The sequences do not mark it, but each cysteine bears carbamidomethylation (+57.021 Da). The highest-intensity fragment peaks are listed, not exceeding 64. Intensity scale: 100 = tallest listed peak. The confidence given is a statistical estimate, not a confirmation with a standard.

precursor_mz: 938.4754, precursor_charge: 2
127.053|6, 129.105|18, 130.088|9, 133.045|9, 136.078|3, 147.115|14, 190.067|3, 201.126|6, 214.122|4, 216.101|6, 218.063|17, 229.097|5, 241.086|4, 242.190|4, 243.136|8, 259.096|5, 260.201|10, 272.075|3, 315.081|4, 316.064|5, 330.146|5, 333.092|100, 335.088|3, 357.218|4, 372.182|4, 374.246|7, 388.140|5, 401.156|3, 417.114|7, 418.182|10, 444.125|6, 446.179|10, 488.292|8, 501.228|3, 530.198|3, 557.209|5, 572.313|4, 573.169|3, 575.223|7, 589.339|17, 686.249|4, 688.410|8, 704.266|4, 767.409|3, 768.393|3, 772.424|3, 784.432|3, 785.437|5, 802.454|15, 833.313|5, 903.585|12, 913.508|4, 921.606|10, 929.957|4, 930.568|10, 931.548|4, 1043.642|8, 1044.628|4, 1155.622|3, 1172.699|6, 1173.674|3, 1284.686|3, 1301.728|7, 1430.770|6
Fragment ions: 147.115 is y1; 260.201 is y2; 374.246 is y3; 488.292 is y4; 589.339 is y5; 688.410 is y6; 218.063 is b2; 333.092 is b3; 446.179 is b4; 575.223 is b5; 704.266 is b6; 833.313 is b7; 129.105 is y1-18; 130.088 is y1-17; 242.190 is y2-18; 357.218 is y3-17; 572.313 is y5-17; 315.081 is b3-18; 557.209 is b5-18; 133.045 is a1; 190.067 is a2; 418.182 is a4; 201.126 is internal-VT; 216.101 is internal-TN; 229.097 is internal-NN; 241.086 is internal-EE-18; 243.136 is internal-LE; 259.096 is internal-EE; 330.146 is internal-TNN; 372.182 is internal-LEE; 388.140 is internal-EEE; 501.228 is internal-LEEE
Assignment: CGDLEEELKIVTNNLK with an M+1 precursor
How sure: 0.90
PTMs: only the fixed ones
Chemical formula: C79H135N21O29S
Monoisotopic mass: 1873.9455 Da
Organism: Homo sapiens
Neutral mass: 1874.936 Da (M+1 peak)

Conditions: Material from Homo sapiens was analysed. Cells stimulated with interleukin 1-beta, fractionated into cytoplasmic fraction; proteins digested for bottom-up data-dependent LC-MS/MS on a Q Exactive Orbitrap; MaxQuant label-free quantification. Recorded for this sample: strain: HUVEC (primary human umbilical vein endothelial cells); material: endothelial cells; treatment: interleukin 1-beta; extract: cytoplasmic fraction; method: Q Exactive, data-dependent acquisition, label-free. Proteolysis was carried out with trypsin. Fragmentation method: HCD.